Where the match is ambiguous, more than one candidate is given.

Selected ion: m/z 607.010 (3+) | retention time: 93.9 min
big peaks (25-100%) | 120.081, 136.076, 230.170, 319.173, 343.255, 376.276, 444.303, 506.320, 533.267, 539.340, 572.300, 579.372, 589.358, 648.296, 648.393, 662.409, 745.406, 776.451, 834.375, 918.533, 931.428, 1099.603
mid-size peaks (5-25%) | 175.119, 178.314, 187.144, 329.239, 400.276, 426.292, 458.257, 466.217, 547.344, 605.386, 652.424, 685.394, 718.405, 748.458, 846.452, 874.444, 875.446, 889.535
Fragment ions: 376.276 is y1 +K[TMT6plex], 539.340 is y2 +Y, 652.424 is y3 +L, 329.239 is b1 +[TMT6plex]-V, 547.344 is b3 +FA, 648.393 is b4 +T, 120.081 is immonium F, 136.076 is immonium Y, 230.170 is cleaved tag
Peptide matches:
1. [TMT6plex]-VFATFNEELYK[TMT6plex] (confidence 0.98)
PTMs: a TMT 6/10/11-plex tag on the N-terminus and a TMT 6/10/11-plex tag on K11 | Calculated mass: 1817.9969 Da | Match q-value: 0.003 | Source protein: Topless-related protein 2 (TPR2, Q9LRZ0) | Protein's organism: Arabidopsis thaliana | Observed mass: 1818.008 Da | Order taken from the database: F2-A3, F5-E8
Probable co-eluting peptide: [TMT6plex]-IYVGNLPWDVDSGR (3+, m/z 607.32): 175.119 is y1, 319.173 is y3, 506.320 is b2, 533.267 is y5, 605.386 is b3, 648.296 is y6, 662.409 is b4, 776.451 is b5, 834.375 is y7, 889.535 is b6, 931.428 is y8

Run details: Species: Arabidopsis thaliana. Sample conditions: strain: Col-4; material: seedlings; genotype: wild type; medium: half-strength Murashige and Skoog, 1% sucrose, agar; fraction: 5. The peptides come from proteins digested with trypsin. Note that the data were acquired on Orbitrap Fusion Lumos with HCD fragmentation.